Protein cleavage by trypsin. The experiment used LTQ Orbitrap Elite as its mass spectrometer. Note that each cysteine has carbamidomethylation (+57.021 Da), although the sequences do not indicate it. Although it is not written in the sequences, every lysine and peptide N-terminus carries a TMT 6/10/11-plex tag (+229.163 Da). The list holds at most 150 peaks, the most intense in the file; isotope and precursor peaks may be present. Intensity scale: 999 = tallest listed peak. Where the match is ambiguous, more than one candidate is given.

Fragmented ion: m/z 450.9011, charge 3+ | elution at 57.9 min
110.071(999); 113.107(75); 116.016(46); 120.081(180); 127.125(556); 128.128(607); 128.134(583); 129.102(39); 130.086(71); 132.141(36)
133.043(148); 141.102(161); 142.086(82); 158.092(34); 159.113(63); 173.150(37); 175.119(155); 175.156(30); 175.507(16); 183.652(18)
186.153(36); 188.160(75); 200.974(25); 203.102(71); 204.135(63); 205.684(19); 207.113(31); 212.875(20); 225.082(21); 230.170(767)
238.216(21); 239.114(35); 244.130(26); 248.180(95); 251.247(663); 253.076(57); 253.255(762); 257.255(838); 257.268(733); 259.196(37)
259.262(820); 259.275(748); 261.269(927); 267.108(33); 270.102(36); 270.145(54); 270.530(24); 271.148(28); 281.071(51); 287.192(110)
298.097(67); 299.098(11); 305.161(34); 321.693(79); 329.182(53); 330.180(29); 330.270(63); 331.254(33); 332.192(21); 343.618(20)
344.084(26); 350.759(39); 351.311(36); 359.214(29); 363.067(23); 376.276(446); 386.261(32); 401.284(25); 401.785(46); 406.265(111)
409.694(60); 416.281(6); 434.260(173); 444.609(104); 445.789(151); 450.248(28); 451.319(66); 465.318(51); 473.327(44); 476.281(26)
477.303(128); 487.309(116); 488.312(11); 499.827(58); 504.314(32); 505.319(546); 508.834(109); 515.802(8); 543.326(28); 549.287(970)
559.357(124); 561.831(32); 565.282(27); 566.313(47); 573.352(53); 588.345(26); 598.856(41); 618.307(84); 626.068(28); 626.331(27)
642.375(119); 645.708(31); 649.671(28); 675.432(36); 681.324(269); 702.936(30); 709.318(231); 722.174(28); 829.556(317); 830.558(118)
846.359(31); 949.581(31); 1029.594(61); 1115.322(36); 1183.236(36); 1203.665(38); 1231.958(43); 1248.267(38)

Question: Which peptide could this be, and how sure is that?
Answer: GFDCHEK, very strong

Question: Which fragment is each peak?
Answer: 110.07 (imm. H), 549.29 (b3), 230.17 (tag ion), 128.13 (reporter ion), 128.13 (reporter ion), 127.13 (reporter ion), 505.32 (y2), 376.28 (y1), 681.32 (a4), 709.32 (b4), 120.08 (imm. F), 434.26 (b2), 133.04 (imm. C(cam)), 642.38 (y3), 487.31 (y2-H2O), 406.27 (a2), 287.19 (b1), 321.69 (y3(2+)), 259.20 (a1), 488.31 (y2-H2O 13C)

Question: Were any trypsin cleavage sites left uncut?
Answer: None.

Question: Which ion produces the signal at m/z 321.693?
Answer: The peak at m/z 321.693 belongs to y3(2+), i.e. the last 3 residues (HEK), charge 2+.

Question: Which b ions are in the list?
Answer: b1, b2, b3 and b4.

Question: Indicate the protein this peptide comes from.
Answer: inositol-polyphosphate 5-phosphatase (MGAL_10B018931, A0A8B6CRK3), residues 279 to 285.